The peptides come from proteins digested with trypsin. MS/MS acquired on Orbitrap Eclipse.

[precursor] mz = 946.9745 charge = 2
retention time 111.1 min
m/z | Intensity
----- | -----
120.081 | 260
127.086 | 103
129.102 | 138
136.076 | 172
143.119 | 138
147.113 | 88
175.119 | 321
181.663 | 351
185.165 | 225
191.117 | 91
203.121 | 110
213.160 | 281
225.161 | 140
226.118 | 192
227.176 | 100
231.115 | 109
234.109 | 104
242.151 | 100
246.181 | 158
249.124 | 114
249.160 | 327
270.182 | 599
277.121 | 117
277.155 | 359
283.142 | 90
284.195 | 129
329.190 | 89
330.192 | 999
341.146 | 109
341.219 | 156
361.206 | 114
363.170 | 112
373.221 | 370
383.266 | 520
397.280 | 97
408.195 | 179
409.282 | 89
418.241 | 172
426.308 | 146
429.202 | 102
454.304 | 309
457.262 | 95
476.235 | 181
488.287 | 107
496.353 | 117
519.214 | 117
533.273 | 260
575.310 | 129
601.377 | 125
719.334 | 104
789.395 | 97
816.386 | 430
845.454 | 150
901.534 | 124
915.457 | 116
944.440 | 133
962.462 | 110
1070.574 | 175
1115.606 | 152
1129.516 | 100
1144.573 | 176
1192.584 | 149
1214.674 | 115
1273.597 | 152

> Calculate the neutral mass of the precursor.
That works out to 1891.934 Da: (m/z − 1.00728) × 2.

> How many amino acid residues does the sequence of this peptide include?
17 residues in total.

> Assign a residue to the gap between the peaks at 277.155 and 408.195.
Peak-to-peak difference 131.040; matches methionine (M), residue mass 131.040.

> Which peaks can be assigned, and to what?
175.119 y1 +R, 418.241 y4 +ATA, 533.273 y5 +D, 719.334 y7 +AD, 816.386 y8 +P, 944.440 y9 +Q, 1144.573 y11 +SL, 1273.597 y12 +E, 277.155 b2 +YI, 408.195 b3 +M, 329.190 y3-H2O, 249.160 a2, 136.076 immonium Y

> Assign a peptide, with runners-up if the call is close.
#1 YIMVIESLQPADDATAR: secure